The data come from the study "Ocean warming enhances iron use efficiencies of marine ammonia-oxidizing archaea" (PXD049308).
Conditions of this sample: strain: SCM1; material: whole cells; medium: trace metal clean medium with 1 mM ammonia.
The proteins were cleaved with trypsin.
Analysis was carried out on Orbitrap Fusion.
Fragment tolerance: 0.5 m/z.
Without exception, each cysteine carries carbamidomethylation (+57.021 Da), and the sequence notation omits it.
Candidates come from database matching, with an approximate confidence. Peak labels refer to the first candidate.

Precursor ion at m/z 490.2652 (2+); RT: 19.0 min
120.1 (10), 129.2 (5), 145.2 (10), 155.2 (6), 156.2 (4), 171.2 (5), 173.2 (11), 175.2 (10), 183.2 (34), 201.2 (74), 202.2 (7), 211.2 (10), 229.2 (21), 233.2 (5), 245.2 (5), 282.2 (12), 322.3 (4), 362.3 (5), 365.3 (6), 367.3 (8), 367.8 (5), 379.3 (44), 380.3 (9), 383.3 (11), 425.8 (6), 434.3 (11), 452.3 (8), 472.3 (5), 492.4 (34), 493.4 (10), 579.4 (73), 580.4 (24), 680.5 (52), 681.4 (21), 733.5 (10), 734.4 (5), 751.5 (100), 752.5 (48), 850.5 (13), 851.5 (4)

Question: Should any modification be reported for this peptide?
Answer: Negative.

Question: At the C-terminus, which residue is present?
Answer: R (arginine).

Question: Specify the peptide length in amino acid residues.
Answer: Peptide length = 9 residues.

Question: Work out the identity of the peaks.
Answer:
120.1,imm(F)
175.2,y1
201.2,a2
211.2,b2-H2O
229.2,b2
282.2,b3-H2O
322.3,y2
362.3,y3-NH3
367.3,y7-H2O++
379.3,y3
380.3,y3 iso1
383.3,b4-H2O
425.8,y8++
492.4,y4
493.4,y4 iso1
579.4,y5
580.4,y5 iso1
680.5,y6
681.4,y6 iso1
733.5,y7-H2O
751.5,y7
752.5,y7 iso1
850.5,y8
851.5,y8 iso1

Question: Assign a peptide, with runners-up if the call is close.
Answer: EVATSLGFR (prob. 99%)

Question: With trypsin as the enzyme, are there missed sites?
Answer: Count: 0.

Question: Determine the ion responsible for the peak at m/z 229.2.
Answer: The ion at m/z 229.2 is b2, corresponding to the first 2 residues (EV), charge 1+.